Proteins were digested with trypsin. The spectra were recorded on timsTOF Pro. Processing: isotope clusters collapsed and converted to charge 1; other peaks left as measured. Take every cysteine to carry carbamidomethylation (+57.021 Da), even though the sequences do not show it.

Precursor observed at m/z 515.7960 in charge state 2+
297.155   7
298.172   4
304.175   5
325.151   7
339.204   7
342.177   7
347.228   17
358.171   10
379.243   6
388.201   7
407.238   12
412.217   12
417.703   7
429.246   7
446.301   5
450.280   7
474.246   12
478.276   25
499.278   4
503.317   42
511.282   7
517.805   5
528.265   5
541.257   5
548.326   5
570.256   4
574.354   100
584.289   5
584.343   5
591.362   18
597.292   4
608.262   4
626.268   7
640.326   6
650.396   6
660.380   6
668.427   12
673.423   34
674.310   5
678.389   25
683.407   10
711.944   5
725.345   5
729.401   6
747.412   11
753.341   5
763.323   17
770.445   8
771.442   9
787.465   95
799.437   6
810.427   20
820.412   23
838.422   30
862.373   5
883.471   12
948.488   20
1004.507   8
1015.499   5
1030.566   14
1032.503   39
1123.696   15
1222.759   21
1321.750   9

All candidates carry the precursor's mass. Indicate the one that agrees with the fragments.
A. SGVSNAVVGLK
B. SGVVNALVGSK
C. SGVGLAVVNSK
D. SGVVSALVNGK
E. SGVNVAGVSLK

SGVNVAGVSLK, candidate E.

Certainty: 99%
Peaks accounted for:
  574.35 y6
  787.47 y8
  503.32 y5
  673.42 y7
  347.23 y3
  358.17 b4
  770.45 y8-NH3
  342.18 internal NVAG
  446.30 y4